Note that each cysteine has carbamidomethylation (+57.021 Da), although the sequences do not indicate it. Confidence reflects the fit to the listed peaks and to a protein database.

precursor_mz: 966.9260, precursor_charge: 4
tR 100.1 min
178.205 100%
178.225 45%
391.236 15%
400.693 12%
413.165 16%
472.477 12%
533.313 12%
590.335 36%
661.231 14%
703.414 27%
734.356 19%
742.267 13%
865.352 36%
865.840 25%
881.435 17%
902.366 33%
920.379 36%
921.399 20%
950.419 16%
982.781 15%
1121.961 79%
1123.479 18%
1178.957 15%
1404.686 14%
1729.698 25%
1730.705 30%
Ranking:
1. CSGTEGSVAAPPPVAQLPDAETPSEEDCMFGN(-nh3)GKGYR (0.35)
Labelled peaks:
- 1121.961: y_20²⁺
- 865.352: y_15²⁺
- 920.379: b_10
- 590.335: PPPVAQ internal
- 902.366: b_10-H2O
- 1730.705: y_15 isotope
- 1729.698: y_15
- 734.356: y_7
- 881.435: y_8
- 413.165: PDAE internal
- 391.236: PPPV internal
- 661.231: b_7-H2O

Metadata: Taxonomy: Macaca mulatta. Sample conditions: material: depleted plasma; health: cortical injury of primary motor cortex; time: 14 days after injury (before second infusion). Cleavage enzyme: trypsin. The spectra come from Orbitrap Fusion Lumos, and fragmentation was by HCD.